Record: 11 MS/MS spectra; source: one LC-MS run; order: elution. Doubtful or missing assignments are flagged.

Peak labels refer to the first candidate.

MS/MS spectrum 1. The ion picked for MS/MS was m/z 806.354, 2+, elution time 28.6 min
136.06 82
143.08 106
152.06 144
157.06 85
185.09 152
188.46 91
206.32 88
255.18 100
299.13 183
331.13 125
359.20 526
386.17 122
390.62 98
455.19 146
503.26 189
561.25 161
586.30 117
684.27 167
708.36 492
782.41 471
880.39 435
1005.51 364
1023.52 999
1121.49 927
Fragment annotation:
- y3 +PSR, 359.20
- y6 +ASS[+79.9663], 684.27
- y8 +PV, 880.39
- y11 +PGS, 1121.49
- y11²⁺, 561.25
- b2 +AA, 143.08
- y6-H3PO4, 586.30
- y8-H3PO4, 782.41
- y11-H3PO4, 1023.52
- b4-H2O, 299.13
- b5-H2O, 386.17
- internal SP, 185.09
What it could be: {"AASSSSPGSPVASS[+79.9663]PSR": "85%", "something else": "15%"}
Calculated monoisotopic mass: 1610.6937 Da; Precursor neutral mass: 1610.693 Da

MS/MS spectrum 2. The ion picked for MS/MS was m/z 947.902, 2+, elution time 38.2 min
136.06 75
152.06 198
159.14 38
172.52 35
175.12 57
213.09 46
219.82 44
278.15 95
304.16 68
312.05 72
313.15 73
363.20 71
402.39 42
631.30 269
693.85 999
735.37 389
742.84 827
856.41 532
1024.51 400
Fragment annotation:
- y1 +R, 175.12
- y2 +E, 304.16
- y5 +PTE, 631.30
- y7 +PQ, 856.41
- y9 +PA, 1024.51
- y13²⁺, 742.84
- y13-H3PO4²⁺, 693.85
- b2-NH3, 213.09
- b3-H3PO4, 313.15
What it could be: {"TQT[+79.9663]PPVS[+79.9663]PAPQPTEER": "55%", "T[+79.9663]QTPPVS[+79.9663]PAPQPTEER": "35%"}
The site of the modification is ambiguous.
Precursor neutral mass: 1893.789 Da

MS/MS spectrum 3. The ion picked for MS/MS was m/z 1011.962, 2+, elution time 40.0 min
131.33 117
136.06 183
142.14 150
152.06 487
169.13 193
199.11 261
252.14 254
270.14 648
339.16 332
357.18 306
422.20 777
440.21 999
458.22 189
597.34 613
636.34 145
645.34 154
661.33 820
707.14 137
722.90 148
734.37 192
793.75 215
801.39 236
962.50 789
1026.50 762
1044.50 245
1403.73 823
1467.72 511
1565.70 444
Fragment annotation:
- y5, 661.33
- y14, 1565.70
- b2 +TP, 199.11
- b3 +A, 270.14
- b4 +S, 357.18
- b5 +T, 458.22
- y5-CH4SO, 597.34
- y7-H3PO4, 801.39
- y9-H3PO4, 1026.50
- y14-H3PO4, 1467.72
- y14-H3PO4²⁺, 734.37
- b3-H2O, 252.14
- b4-H2O, 339.16
- b5-H2O, 440.21
- b7-H2O, 636.34
What it could be: {"TPASTPVSGTPQAS[+79.9663]PM[+15.9949]IER": "90%"}
Calculated monoisotopic mass: 2021.9129 Da; Precursor neutral mass: 2021.909 Da

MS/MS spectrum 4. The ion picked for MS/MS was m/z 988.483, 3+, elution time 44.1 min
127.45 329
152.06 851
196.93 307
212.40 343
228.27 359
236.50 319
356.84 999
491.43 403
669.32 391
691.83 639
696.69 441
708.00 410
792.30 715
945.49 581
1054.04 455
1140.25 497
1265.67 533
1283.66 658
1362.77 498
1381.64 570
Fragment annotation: none
What it could be: no peptide assigned
Precursor neutral mass: 2962.427 Da

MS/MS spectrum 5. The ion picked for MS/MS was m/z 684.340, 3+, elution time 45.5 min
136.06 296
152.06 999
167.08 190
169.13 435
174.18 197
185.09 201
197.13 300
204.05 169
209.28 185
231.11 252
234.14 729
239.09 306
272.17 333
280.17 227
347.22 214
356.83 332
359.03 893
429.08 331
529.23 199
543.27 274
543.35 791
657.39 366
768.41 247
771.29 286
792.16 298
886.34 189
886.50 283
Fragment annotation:
- y2 +SK, 234.14
- y3 +L, 347.22
- y5 +PV, 543.35
- y6 +N, 657.39
- y8 +TQ, 886.50
What it could be: {"ASPVTTS[+79.9663]PTAATTQNPVLSK": "30%", "AS[+79.9663]PVTTSPTAATTQNPVLSK": "25%", "ASPVTTSPTAAT[+79.9663]TQNPVLSK": "15%", "ASPVTTSPT[+79.9663]AATTQNPVLSK": "5%", "something else": "25%"}
The site of the modification is ambiguous.
Precursor neutral mass: 2049.998 Da

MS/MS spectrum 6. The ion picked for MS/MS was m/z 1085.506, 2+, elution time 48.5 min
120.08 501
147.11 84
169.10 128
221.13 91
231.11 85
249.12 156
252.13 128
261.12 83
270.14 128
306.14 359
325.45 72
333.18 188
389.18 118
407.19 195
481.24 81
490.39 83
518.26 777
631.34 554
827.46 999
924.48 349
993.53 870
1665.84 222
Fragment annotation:
- y1 +K, 147.11
- y3 +GE, 333.18
- y5 +GQ, 518.26
- y6 +L, 631.34
- y8 +PV, 827.46
- b3 +SAF, 306.14
- b4 +T, 407.19
- y10-H3PO4, 993.53
- y18-H3PO4, 1665.84
- b4-H2O, 389.18
- internal PA, 169.10
- internal FT-CO, 221.13
- internal FT-H2O, 231.11
- internal FT, 249.12
- internal TPA-H2O, 252.13
- internal TPA, 270.14
- immonium F, 120.08
What it could be: {"SAFTPATATGSSPS[+79.9663]PVLGQGEK": "85%", "something else": "15%"}
Calculated monoisotopic mass: 2168.9991 Da; Precursor neutral mass: 2168.997 Da

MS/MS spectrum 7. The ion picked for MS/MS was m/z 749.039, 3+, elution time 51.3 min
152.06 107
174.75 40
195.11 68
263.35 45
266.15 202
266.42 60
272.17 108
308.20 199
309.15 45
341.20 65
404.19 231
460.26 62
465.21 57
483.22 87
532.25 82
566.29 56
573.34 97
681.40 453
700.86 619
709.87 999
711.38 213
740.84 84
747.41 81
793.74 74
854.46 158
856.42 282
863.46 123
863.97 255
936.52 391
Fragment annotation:
- y2 +PR, 272.17
- y6, 681.40
- y6²⁺, 341.20
- y9 +PGT, 936.52
- b8, 747.41
- y15-H3PO4²⁺, 700.86
- y15-H2O²⁺, 740.84
- y18-H3PO4²⁺, 854.46
- internal PPA, 266.15
- internal PPL, 308.20
- internal PPAPPL, 573.34
What it could be: {"SSPPAPPLPPGSGS[+79.9663]PGTPQALPR": "35%", "SS[+79.9663]PPAPPLPPGSGSPGTPQALPR": "15%", "SSPPAPPLPPGS[+79.9663]GSPGTPQALPR": "5%", "something else": "45%"}
The site of the modification is ambiguous.
Precursor neutral mass: 2244.095 Da

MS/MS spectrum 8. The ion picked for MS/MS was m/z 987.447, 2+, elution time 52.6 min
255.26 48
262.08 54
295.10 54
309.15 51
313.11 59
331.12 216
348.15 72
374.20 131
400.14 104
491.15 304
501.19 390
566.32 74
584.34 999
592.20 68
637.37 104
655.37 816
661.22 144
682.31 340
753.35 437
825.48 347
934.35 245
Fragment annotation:
- y6, 682.31
- y7 +A, 753.35
- b3 +[+42.0106]-SSN, 331.12
- b4 +C[+57.0215], 491.15
- b5 +T, 592.20
- y4-H3PO4, 374.20
- y6-H3PO4, 584.34
- y7-H3PO4, 655.37
- y9-H3PO4, 825.48
- b3-H2O, 313.11
- b6-H2O, 661.22
- b9-H2O, 934.35
What it could be: {"[+42.0106]-SSNC[+57.0215]TSTTAVAVAPLSAS[+79.9663]K": "45%", "[+42.0106]-SSNC[+57.0215]TSTTAVAVAPLS[+79.9663]ASK": "40%"}
The site of the modification is ambiguous.
Precursor neutral mass: 1972.879 Da

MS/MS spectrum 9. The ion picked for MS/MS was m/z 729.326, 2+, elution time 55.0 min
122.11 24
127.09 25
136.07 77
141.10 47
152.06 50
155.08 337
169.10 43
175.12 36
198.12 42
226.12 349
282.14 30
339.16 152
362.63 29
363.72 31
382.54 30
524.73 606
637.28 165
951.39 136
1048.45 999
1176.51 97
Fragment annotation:
- y1 +R, 175.12
- y7, 951.39
- y8 +P, 1048.45
- y8²⁺, 524.73
- y10 +GA, 1176.51
- y11²⁺ +P, 637.28
- b3 +[+42.0106]-AAP, 282.14
- b4 +G, 339.16
- internal PG-CO, 127.09
- internal AP-CO, 141.10
- internal PG, 155.08
- internal AP, 169.10
- internal APG, 226.12
What it could be: {"[+42.0106]-AAPGAPAEY[+79.9663]GYIR": "65%", "[+42.0106]-AAPGAPAEYGY[+79.9663]IR": "30%"}
The site of the modification is ambiguous.
Precursor neutral mass: 1456.637 Da

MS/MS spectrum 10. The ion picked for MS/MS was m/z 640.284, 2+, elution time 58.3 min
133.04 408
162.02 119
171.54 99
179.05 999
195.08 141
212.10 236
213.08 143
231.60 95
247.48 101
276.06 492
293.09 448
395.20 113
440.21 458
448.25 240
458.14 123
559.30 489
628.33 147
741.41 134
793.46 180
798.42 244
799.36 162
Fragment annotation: none
What it could be: unidentified
Precursor neutral mass: 1278.553 Da

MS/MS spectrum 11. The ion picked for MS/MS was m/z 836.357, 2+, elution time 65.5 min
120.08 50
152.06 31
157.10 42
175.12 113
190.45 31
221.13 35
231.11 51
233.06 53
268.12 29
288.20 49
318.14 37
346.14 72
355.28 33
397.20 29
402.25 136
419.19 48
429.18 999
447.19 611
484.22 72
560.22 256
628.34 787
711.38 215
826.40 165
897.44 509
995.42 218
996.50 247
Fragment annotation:
- y1 +R, 175.12
- y2 +L, 288.20
- y3 +N, 402.25
- y5 +PE, 628.34
- y8 +ADT[+79.9663], 995.42
- b3 +[-17.0265]-QSF, 346.14
- b4 +T, 447.19
- y6-H3PO4, 711.38
- y7-H3PO4, 826.40
- y8-H3PO4, 897.44
- y9-H3PO4, 996.50
- b4-H2O, 429.18
- b5-H2O, 560.22
- a3, 318.14
- a4, 419.19
- immonium F, 120.08
What it could be: {"[-17.0265]-QSFTMVADT[+79.9663]PENLR": "99%"}
Calculated monoisotopic mass: 1670.7011 Da; Precursor neutral mass: 1670.699 Da

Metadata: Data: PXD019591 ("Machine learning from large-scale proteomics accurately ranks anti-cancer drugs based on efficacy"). The sample derives from Homo sapiens. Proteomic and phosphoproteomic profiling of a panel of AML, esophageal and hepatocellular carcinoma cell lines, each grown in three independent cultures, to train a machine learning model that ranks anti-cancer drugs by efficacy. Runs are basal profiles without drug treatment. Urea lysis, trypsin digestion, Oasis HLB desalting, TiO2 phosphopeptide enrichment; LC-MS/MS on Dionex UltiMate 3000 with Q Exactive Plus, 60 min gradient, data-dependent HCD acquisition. Experimental condition: material: cancer cell line. The peptides result from digestion with trypsin. The data come from Q Exactive Plus.